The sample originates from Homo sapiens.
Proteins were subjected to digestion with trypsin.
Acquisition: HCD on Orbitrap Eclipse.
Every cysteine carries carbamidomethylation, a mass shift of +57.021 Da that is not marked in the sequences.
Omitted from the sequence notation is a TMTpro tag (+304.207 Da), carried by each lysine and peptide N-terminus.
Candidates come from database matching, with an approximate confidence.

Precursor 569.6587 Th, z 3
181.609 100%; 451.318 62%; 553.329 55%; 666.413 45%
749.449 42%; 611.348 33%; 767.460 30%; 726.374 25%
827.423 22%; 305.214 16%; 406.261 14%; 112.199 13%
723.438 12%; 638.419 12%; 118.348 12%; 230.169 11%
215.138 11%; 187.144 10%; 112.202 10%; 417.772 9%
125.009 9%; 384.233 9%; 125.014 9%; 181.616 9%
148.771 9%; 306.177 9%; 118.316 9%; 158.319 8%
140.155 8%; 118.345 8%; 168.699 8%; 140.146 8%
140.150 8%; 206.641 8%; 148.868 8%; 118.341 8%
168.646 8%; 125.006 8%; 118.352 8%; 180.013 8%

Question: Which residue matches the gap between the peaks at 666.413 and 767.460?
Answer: Gap of 101.047 observed, consistent with residue mass 101.048 for threonine (T).

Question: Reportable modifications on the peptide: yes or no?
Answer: No, none.

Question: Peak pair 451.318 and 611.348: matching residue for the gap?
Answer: The two peaks differ by 160.030; this matches cysteine (C) with carbamidomethylation, residue mass 160.031.

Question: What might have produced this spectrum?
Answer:
1) TFLTLTDCK	99%

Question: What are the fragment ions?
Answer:
* 451.318 = y1
* 611.348 = y2
* 306.177 = y2^2
* 726.374 = y3
* 827.423 = y4
* 406.261 = b1
* 553.329 = b2
* 666.413 = b3
* 767.460 = b4
* 749.449 = b4-H2O
* 638.419 = a3
* 187.144 = LT-CO internal
* 215.138 = LT internal
* 305.214 = whole tag